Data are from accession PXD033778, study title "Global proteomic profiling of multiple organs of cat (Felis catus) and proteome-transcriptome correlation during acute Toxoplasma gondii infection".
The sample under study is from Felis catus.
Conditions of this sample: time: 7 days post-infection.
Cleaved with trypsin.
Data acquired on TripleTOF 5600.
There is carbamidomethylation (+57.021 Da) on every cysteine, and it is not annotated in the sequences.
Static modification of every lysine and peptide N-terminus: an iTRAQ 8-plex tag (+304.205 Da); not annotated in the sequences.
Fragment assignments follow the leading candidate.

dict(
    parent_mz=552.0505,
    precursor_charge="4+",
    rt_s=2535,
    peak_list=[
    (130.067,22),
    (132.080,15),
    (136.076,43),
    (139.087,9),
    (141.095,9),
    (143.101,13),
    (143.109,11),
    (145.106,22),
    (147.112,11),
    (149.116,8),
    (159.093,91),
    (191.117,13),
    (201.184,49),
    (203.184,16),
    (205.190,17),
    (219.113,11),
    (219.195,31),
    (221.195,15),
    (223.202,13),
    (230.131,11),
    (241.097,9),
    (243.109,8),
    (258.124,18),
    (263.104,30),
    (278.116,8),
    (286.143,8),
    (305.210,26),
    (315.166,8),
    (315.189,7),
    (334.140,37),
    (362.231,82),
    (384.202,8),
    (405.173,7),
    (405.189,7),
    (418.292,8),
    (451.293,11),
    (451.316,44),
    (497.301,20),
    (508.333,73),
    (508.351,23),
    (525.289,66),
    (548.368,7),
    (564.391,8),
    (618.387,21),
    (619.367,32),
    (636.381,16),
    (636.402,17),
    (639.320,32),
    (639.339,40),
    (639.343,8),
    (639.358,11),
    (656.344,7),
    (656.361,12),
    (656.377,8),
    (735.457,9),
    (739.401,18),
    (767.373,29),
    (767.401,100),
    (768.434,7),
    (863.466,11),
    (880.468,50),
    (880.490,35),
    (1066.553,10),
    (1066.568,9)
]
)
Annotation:
m/z 451.32: y1 +K
m/z 508.33: y2 +G
m/z 636.40: y3 +Q
m/z 735.46: y4 +V
m/z 362.23: b1 +G
m/z 525.29: b2 +Y
m/z 639.34: b3 +N
m/z 767.40: b4 +Q
m/z 880.49: b5 +L
m/z 1066.57: b6 +W
m/z 618.39: y3-H2O
m/z 619.37: y3-NH3
m/z 863.47: b5-NH3
m/z 497.30: a2
m/z 739.40: a4
m/z 191.12: int(AF-CO)
m/z 219.11: int(AF)
m/z 243.11: int(NQ)
m/z 258.12: int(WA)
m/z 263.10: int(FD)
m/z 334.14: int(AFD)
m/z 405.17: int(AFDA)
m/z 405.19: int(WAF)
m/z 136.08: Y immonium
m/z 159.09: W immonium
m/z 305.21: cleaved tag
Potential peptides:
* GYNQLWAFDAVQGK (0.99)
PTMs: only the fixed ones
Error: -5.0 ppm
Matched intensity: 60%
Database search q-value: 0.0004
Taxon: Felis catus